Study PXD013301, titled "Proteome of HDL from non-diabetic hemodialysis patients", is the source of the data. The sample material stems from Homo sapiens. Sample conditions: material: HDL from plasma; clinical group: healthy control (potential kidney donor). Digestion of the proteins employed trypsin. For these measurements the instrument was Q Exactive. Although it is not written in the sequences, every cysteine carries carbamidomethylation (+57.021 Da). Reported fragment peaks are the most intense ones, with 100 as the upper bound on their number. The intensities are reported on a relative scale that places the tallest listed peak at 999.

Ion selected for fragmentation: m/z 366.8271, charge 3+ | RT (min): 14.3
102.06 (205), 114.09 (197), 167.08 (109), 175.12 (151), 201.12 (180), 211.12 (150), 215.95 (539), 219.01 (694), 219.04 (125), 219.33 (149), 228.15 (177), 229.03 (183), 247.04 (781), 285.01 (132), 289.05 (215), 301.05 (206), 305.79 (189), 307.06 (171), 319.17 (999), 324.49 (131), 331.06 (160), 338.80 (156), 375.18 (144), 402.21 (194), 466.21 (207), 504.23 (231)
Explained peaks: 175.12 -> y(1)+ +R | 319.17 -> y(3)+ +GS | 466.21 -> y(4)+ +M[Oxidation] | 228.15 -> b(2)+ +AR | 375.18 -> b(3)+ +M[Oxidation] | 504.23 -> b(4)+ +E | 402.21 -> y(4)-CH4SO+ | 211.12 -> b(2)-NH3+ | 102.06 -> immonium E
Candidate sequences:
1. ARM[Oxidation]EEM[Oxidation]GSR (prob. 99%)
Calculated mass: 1097.4594 Da
Cleavages seen: 6 of 8
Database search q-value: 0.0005
Source protein: Apolipoprotein E (APOE, P02649)
Residues: 234-242
Species: Homo sapiens